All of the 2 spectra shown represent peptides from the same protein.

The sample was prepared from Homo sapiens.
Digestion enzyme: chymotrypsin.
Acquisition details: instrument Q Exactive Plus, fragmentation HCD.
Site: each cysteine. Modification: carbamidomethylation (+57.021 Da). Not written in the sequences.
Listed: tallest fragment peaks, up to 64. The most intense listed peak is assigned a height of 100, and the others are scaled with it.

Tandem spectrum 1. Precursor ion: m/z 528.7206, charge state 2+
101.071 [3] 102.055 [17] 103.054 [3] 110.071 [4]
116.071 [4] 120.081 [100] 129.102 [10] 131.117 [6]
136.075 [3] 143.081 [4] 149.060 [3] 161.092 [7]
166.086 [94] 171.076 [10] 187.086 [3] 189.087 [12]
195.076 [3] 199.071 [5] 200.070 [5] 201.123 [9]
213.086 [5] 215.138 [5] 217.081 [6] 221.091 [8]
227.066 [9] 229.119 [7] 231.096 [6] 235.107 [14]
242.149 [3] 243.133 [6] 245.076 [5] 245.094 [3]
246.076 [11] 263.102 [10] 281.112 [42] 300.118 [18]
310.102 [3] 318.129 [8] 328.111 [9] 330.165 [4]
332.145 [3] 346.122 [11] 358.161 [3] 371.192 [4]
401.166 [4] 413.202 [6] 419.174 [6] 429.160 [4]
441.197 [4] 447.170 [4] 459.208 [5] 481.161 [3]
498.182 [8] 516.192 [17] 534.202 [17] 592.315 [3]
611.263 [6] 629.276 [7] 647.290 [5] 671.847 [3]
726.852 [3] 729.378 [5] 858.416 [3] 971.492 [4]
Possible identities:
#1 STETDIEDF [0.99]
Peak assignments: imm(F) = 120.081, y1 = 166.086, y2 = 281.112, b3-H2O = 300.118, imm(E) = 102.055, b5 = 534.202, b5-H2O = 516.192, b2 = 189.087, ETD internal = 346.122, b2-H2O = 171.076, y2-H2O = 263.102, ED-H2O internal = 227.066, DI-CO internal = 201.123, ETD-H2O internal = 328.111, b3 = 318.129, DI internal = 229.119, b6-H2O = 629.276, a2 = 161.092, IE internal = 243.133, TE internal = 231.096, TD internal = 217.081, b4 = 419.174, IE-CO internal = 215.138, b6 = 647.290, TE-H2O internal = 213.086, ED internal = 245.076, ETDI internal = 459.208, TD-H2O internal = 199.071, b4-H2O = 401.166, TDI internal = 330.165, TETD internal = 447.170, DIE internal = 358.161, TET internal = 332.145

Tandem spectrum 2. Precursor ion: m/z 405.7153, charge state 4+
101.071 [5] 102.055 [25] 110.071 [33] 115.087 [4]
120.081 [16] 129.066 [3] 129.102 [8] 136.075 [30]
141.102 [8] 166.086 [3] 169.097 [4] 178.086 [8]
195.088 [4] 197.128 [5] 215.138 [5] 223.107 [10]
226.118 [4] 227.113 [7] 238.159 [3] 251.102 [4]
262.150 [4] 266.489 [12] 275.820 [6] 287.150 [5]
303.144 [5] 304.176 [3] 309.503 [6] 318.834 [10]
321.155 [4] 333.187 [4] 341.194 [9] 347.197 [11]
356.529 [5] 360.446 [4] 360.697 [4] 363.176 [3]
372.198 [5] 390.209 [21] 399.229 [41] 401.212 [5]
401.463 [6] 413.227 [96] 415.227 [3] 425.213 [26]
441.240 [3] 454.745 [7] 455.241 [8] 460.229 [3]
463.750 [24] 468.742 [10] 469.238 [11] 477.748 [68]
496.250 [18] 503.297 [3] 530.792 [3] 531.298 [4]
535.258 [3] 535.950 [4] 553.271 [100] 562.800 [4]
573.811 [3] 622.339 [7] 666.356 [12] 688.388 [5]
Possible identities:
#1 FRKAQGHELGASRY [0.99]
Peak assignments: y5 = 553.271, b7++ = 413.227, b8++ = 477.748, imm(H) = 110.071, imm(Y) = 136.075, y3 = 425.213, imm(E) = 102.055, y4 = 496.250, imm(F) = 120.081, y6 = 666.356, b8-NH3++ = 469.238, b8-H2O++ = 468.742, b8+++ = 318.834, precursor-H2O++++ iso1 = 401.463, b7+++ = 275.820, precursor-H2O++++ = 401.212, b2-NH3 = 287.150, imm(Q) = 101.071, b6 = 688.388, GASR internal = 372.198, b9+++ = 356.529, b10++ = 562.800, y2-NH3 = 321.155, GH internal = 195.088, GA internal = 129.066, b2 = 304.176, y5-H2O = 535.258

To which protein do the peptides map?
Choline dehydrogenase, mitochondrial (CHDH, Q8NE62).

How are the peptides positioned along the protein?
FRKAQGHELGASRY (167-180), STETDIEDF (454-462).

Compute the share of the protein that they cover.
23 of 594 residues, which is 4%.